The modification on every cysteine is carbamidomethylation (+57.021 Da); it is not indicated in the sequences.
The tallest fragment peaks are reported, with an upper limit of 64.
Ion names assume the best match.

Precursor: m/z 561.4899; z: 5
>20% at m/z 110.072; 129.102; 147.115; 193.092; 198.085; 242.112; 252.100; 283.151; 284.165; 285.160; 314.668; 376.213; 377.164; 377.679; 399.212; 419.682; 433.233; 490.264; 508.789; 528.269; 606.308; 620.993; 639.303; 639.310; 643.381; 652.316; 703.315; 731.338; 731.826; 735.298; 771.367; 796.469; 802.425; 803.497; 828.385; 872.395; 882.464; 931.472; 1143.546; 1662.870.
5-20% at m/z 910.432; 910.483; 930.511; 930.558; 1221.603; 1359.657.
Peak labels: y7 802.43, y1-18 129.10, y14 1662.87, b4 528.27, y5 606.31, b2 285.16, y16(3+) 620.99, b7 872.40, b5-17 639.30, imm H 110.07, y1 147.12, y3 376.21, b6 771.37, y15(2+) 882.46, y8 930.51
Proposed sequence: QRWGQDTAPTPHEQLQKPVETTQK 0.90
PTMs: none
Precursor mass error: +2.9 ppm
Share of listed intensity explained: 40%
Bond coverage: 12 of 23
Order taken from the database: Q1-R2, W3-G4, Q5-D6, P11-Q16, P18-V19, E20-T21, T22-Q23

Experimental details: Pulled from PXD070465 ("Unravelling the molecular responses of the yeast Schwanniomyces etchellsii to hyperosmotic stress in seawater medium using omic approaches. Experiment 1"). The sample: organism: Schwanniomyces etchellsii; strain: CECT 11406; material: yeast cells. enzyme=trypsin. MS/MS acquired on TripleTOF 6600+.